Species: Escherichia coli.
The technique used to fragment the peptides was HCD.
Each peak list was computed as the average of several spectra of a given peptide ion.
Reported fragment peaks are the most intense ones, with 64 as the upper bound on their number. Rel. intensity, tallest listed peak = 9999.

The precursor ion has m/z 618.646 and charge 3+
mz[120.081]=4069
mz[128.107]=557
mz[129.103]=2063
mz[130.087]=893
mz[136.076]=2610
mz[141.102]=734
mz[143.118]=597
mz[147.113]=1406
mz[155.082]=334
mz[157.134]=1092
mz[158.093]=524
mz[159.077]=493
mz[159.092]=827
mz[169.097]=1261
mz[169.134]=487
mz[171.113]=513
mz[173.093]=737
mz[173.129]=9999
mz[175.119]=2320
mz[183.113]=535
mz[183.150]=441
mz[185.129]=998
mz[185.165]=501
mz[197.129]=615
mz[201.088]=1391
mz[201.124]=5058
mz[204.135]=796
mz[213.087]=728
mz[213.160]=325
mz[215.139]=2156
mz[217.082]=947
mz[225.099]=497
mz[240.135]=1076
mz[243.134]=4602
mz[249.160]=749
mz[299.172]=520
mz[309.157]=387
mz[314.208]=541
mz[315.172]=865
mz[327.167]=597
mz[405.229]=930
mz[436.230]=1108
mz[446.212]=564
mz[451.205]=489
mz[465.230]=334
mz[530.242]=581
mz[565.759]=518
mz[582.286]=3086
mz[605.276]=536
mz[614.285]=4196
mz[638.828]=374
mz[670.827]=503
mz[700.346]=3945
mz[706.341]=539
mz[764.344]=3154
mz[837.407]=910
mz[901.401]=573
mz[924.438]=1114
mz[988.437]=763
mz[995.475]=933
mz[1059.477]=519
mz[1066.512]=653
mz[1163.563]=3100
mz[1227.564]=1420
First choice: TVLEALPAASHPM[+15.9949]DVMR 95%
Modifications: oxidation on M13
Formula: C79H132N22O25S2
Explained peaks:
mz[120.081]=4069 none
mz[128.107]=557 none
mz[129.103]=2063 none
mz[130.087]=893 none
mz[136.076]=2610 none
mz[141.102]=734 none
mz[143.118]=597 none
mz[147.113]=1406 none
mz[155.082]=334 none
mz[157.134]=1092 none
mz[158.093]=524 y1-NH3
mz[159.077]=493 none
mz[159.092]=827 none
mz[169.097]=1261 none
mz[169.134]=487 none
mz[171.113]=513 none
mz[173.093]=737 none
mz[173.129]=9999 a2
mz[175.119]=2320 y1
mz[183.113]=535 b2-H2O
mz[183.150]=441 none
mz[185.129]=998 none
mz[185.165]=501 none
mz[197.129]=615 none
mz[201.088]=1391 none
mz[201.124]=5058 b2
mz[204.135]=796 none
mz[213.087]=728 none
mz[213.160]=325 none
mz[215.139]=2156 none
mz[217.082]=947 none
mz[225.099]=497 none
mz[240.135]=1076 PAA internal
mz[243.134]=4602 none
mz[249.160]=749 none
mz[299.172]=520 none
mz[309.157]=387 none
mz[314.208]=541 b3
mz[315.172]=865 none
mz[327.167]=597 PAAS internal
mz[405.229]=930 y3
mz[436.230]=1108 none
mz[446.212]=564 none
mz[451.205]=489 y7++
mz[465.230]=334 none
mz[530.242]=581 y9++
mz[565.759]=518 y10++
mz[582.286]=3086 y11-CH4SO++
mz[605.276]=536 y11-H2O++
mz[614.285]=4196 y11++
mz[638.828]=374 y12-CH4SO++
mz[670.827]=503 y12++
mz[700.346]=3945 y6-CH4SO
mz[706.341]=539 y13++
mz[764.344]=3154 y6
mz[837.407]=910 y7-CH4SO
mz[901.401]=573 y7
mz[924.438]=1114 y8-CH4SO
mz[988.437]=763 y8
mz[995.475]=933 y9-CH4SO
mz[1059.477]=519 y9
mz[1066.512]=653 y10-CH4SO
mz[1163.563]=3100 y11-CH4SO
mz[1227.564]=1420 y11